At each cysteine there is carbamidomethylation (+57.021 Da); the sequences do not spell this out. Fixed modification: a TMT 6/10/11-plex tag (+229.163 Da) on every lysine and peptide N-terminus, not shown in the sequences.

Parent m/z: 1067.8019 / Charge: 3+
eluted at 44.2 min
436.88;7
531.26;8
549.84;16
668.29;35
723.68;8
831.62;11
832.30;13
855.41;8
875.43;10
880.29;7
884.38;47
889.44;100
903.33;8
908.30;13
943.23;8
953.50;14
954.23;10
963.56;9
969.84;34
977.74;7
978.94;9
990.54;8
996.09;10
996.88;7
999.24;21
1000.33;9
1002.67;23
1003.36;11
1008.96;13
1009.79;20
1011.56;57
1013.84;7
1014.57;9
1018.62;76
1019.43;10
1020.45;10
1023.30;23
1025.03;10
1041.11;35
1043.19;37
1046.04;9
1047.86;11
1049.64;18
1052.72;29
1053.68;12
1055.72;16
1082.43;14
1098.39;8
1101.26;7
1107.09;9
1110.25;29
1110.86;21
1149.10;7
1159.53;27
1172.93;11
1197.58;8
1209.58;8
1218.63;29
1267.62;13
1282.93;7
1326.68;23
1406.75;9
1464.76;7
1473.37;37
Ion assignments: 436.88: b7(2+); 531.26: b3; 549.84: b9(2+); 668.29: y3; 723.68: b12(2+); 832.30: b14(2+); 855.41: b7-NH3; 880.29: b15-H2O(2+); 884.38: y5; 889.44: b15(2+); 954.23: b16(2+); 999.24: y6; 1000.33: y6+i; 1011.56: b17(2+); 1052.72: y15(2+) or b18-H3PO4(2+); 1082.43: y7-H3PO4; 1098.39: b9; 1159.53: b19(2+); 1197.58: y8-H3PO4; 1218.63: b21-H3PO4(2+); 1267.62: b21(2+); 1282.93: b22-H3PO4(2+)
ID: GLMAGGRPEGQYSEDEDT[+79.9663]DTDEYK (very strong, 99%)
PTMs: phosphorylation on T18
Error: -1.9 ppm
Cleavages seen: 11 of 23
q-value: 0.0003
Protein: Chaperone Ric-8A (RIC8A, Q9NPQ8)
Organism: Homo sapiens

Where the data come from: The specimen is from Homo sapiens. Sample conditions: strain: HEK293T; material: cells; extract: phosphopeptide enrichment (Fe-NTA); fraction: 4. The digest was prepared with trypsin. Recorded with CID fragmentation (instrument: Orbitrap Fusion Lumos). The fragment scans are low resolution (about ±0.5 m/z).